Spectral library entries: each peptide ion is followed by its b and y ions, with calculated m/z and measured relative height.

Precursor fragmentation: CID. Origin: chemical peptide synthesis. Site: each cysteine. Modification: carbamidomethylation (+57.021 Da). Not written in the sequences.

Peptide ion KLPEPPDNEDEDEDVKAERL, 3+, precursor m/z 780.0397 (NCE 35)
m/z = 935.919 | i = 100 | ion = y16++
m/z = 1048.966 | i = 72 | ion = y18++
m/z = 1105.508 | i = 12 | ion = y19++
m/z = 887.392 | i = 7 | ion = y15++
m/z = 488.283 | i = 7 | ion = y4+
m/z = 715.446 | i = 6 | ion = y6+
m/z = 616.378 | i = 6 | ion = y5+
m/z = 468.282 | i = 4 | ion = b4+
m/z = 602.296 | i = 4 | ion = y10++
m/z = 480.261 | i = 4 | ion = y8++
m/z = 358.227 | i = 4 | ion = y6++
m/z = 537.775 | i = 3 | ion = y9++
m/z = 724.331 | i = 2 | ion = y12++
m/z = 959.516 | i = 2 | ion = y8+
m/z = 830.473 | i = 2 | ion = y7+
m/z = 568.267 | i = 2 | ion = b10++
m/z = 415.740 | i = 2 | ion = y7++
m/z = 1025.958 | i = 2 | ion = b18++
m/z = 659.810 | i = 2 | ion = y11++
m/z = 1135.527 | i = 2 | ion = b10+
m/z = 1000.440 | i = 2 | ion = y17++
m/z = 861.871 | i = 2 | ion = b15++
m/z = 812.336 | i = 1 | ion = b14++
m/z = 1074.543 | i = 1 | ion = y9+
m/z = 961.437 | i = 1 | ion = b17++
m/z = 1203.585 | i = 1 | ion = y10+
m/z = 1623.666 | i = 1 | ion = b14+
m/z = 1379.596 | i = 1 | ion = b12+
m/z = 308.692 | i = 1 | ion = y5++
m/z = 662.387 | i = 1 | ion = b6+
m/z = 417.246 | i = 1 | ion = y3+
m/z = 838.866 | i = 1 | ion = y14++
m/z = 242.186 | i = 1 | ion = b2+
m/z = 1561.698 | i = 1 | ion = y13+
m/z = 1264.569 | i = 1 | ion = b11+
m/z = 690.302 | i = 1 | ion = b12++
m/z = 754.823 | i = 1 | ion = b13++
m/z = 565.334 | i = 1 | ion = b5+
m/z = 288.203 | i = 1 | ion = y2+
m/z = 925.918 | i = 1 | ion = b16++
m/z = 389.211 | i = 1 | ion = b7++
m/z = 1318.612 | i = 1 | ion = y11+
m/z = 1722.734 | i = 1 | ion = b15+
m/z = 1104.009 | i = 1 | ion = b19++
m/z = 632.788 | i = 1 | ion = b11++
m/z = 1020.500 | i = 1 | ion = b9+
m/z = 891.457 | i = 1 | ion = b8+
m/z = 1773.777 | i = 1 | ion = y15+
m/z = 781.352 | i = 1 | ion = y13++
m/z = 1447.655 | i = 1 | ion = y12+
m/z = 339.239 | i = 1 | ion = b3+
m/z = 1508.639 | i = 1 | ion = b13+
m/z = 1676.725 | i = 1 | ion = y14+
m/z = 446.232 | i = 1 | ion = b8++
m/z = 1870.830 | i = 1 | ion = y16+
m/z = 331.697 | i = 1 | ion = b6++

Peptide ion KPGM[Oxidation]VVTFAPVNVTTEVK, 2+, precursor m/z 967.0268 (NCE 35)
m/z = 986.552 | i = 100 | ion = y9+
m/z = 1305.705 | i = 86 | ion = y12+
m/z = 1057.589 | i = 73 | ion = y10+
m/z = 947.502 | i = 58 | ion = b9+
m/z = 1204.657 | i = 52 | ion = y11+
m/z = 1404.773 | i = 48 | ion = y13+
m/z = 876.465 | i = 31 | ion = b8+
m/z = 902.979 | i = 28 | ion = y17++
m/z = 678.871 | i = 25 | ion = b13++
m/z = 1356.734 | i = 24 | ion = b13+
m/z = 577.319 | i = 23 | ion = y5+
m/z = 729.395 | i = 21 | ion = b14++
m/z = 729.396 | i = 21 | ion = b7+
m/z = 1707.899 | i = 20 | ion = y16+
m/z = 1687.872 | i = 19 | ion = b16+
m/z = 790.430 | i = 17 | ion = y7+
m/z = 628.349 | i = 17 | ion = b6+
m/z = 1503.842 | i = 15 | ion = y14+
m/z = 1143.623 | i = 14 | ion = b11+
m/z = 893.974 | i = 14 | ion = b17++
m/z = 1457.782 | i = 12 | ion = b14+
m/z = 629.337 | i = 12 | ion = b12++
m/z = 476.271 | i = 12 | ion = y4+
m/z = 844.440 | i = 11 | ion = b16++
m/z = 1257.666 | i = 11 | ion = b12+
m/z = 676.388 | i = 8 | ion = y6+
m/z = 529.280 | i = 6 | ion = b5+
m/z = 529.298 | i = 6 | ion = y10++
m/z = 1558.830 | i = 6 | ion = b15+
m/z = 1650.877 | i = 6 | ion = y15+
m/z = 1786.941 | i = 5 | ion = b17+
m/z = 854.453 | i = 4 | ion = y16++
m/z = 375.224 | i = 4 | ion = y3+
m/z = 889.499 | i = 3 | ion = y8+
m/z = 1804.951 | i = 3 | ion = y17+
m/z = 779.919 | i = 3 | ion = b15++
m/z = 572.315 | i = 2 | ion = b11++
m/z = 1044.555 | i = 2 | ion = b10+
m/z = 522.781 | i = 2 | ion = b10++
m/z = 430.212 | i = 1 | ion = b4+
m/z = 474.255 | i = 1 | ion = b9++
m/z = 825.942 | i = 1 | ion = y15++
m/z = 653.356 | i = 1 | ion = y12++
m/z = 702.890 | i = 1 | ion = y13++
m/z = 283.176 | i = 1 | ion = b3+

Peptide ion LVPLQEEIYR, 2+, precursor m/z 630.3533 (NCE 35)
m/z = 524.277 | i = 100 | ion = y8++
m/z = 1047.547 | i = 11 | ion = y8+
m/z = 213.160 | i = 1 | ion = b2+
m/z = 837.410 | i = 1 | ion = y6+
m/z = 709.352 | i = 1 | ion = y5+
m/z = 338.182 | i = 1 | ion = y2+
m/z = 922.524 | i = 1 | ion = b8+
m/z = 573.811 | i = 1 | ion = y9++
m/z = 551.355 | i = 1 | ion = b5+
m/z = 580.309 | i = 1 | ion = y4+
m/z = 451.266 | i = 1 | ion = y3+
m/z = 1085.588 | i = 1 | ion = b9+
m/z = 809.440 | i = 1 | ion = b7+
m/z = 423.297 | i = 1 | ion = b4+
m/z = 950.494 | i = 1 | ion = y7+
m/z = 680.398 | i = 1 | ion = b6+
m/z = 310.213 | i = 1 | ion = b3+
m/z = 419.209 | i = 1 | ion = y6++
m/z = 1146.615 | i = 1 | ion = y9+